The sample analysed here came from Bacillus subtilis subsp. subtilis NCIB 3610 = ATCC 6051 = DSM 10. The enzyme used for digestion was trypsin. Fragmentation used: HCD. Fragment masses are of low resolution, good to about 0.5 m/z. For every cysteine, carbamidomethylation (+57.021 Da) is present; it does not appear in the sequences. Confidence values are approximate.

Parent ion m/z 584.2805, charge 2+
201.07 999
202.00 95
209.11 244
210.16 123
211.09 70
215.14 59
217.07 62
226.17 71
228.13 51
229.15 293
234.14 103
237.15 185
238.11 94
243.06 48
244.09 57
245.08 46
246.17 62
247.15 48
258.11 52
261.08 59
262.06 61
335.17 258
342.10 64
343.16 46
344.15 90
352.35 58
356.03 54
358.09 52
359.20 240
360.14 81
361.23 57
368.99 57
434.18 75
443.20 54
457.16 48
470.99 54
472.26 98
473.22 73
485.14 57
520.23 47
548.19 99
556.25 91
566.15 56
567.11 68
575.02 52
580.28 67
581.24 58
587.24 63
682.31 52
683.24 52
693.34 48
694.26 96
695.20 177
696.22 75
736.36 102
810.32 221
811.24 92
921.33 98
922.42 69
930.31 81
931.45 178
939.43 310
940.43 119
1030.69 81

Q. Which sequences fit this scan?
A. DLEDFNVTSK, 0.99

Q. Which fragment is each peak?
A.
201.07 a2
217.07 y2-NH3
229.15 b2
234.14 y2
335.17 y3
358.09 b3
434.18 y4
548.19 y5
695.20 y6
696.22 y6 iso1
810.32 y7
811.24 y7 iso1
921.33 y8-H2O
939.43 y8
940.43 y8 iso1

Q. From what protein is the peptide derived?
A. Uncharacterized HTH-type transcriptional regulator YydK (yydK, Q45591), residues 86 to 95.